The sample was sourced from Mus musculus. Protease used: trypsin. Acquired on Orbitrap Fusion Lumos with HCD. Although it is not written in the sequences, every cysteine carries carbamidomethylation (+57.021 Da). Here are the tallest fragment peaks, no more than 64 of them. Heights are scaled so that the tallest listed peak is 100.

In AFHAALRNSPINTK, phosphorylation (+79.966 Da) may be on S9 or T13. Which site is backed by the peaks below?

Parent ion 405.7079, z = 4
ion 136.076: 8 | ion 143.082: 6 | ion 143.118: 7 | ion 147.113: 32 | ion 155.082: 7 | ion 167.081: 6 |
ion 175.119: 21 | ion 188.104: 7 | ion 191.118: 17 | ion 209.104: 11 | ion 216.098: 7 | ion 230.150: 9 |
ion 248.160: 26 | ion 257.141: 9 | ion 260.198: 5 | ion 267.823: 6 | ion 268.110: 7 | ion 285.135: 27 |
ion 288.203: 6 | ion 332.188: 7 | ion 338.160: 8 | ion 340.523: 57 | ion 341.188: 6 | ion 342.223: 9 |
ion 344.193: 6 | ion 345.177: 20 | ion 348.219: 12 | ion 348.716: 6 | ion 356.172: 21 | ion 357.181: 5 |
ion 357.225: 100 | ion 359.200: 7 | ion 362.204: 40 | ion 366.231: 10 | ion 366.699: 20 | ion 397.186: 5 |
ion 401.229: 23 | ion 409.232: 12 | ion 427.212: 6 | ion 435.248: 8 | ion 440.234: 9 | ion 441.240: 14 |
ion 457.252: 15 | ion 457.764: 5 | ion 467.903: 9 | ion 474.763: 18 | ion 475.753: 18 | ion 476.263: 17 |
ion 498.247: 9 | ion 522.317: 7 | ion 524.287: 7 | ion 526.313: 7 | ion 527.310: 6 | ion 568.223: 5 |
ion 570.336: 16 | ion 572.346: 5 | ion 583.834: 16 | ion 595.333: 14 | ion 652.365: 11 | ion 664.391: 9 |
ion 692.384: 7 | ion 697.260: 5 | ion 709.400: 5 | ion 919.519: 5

The position is S9, as in AFHAALRNS(ph)PINTK. S9 accounts for y(2) at 248.160, y(3) at 362.204 and y(5) at 572.346, which T13 cannot do.

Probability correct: 99%
Peaks accounted for:
m/z 147.113: y(1)
m/z 191.118: a(2)
m/z 230.150: y(2)-H2O
m/z 248.160: y(2)
m/z 338.160: b(3)-H2O
m/z 344.193: y(3)-H2O
m/z 345.177: y(3)-NH3
m/z 356.172: b(3)
m/z 362.204: y(3)
m/z 427.212: b(4)
m/z 441.240: b(8)++
m/z 467.903: y(12)+++
m/z 475.753: b(9)-H3PO4++
m/z 498.247: b(5)
m/z 572.346: y(5)
m/z 583.834: y(11)-H3PO4++
m/z 652.365: y(12)-H3PO4++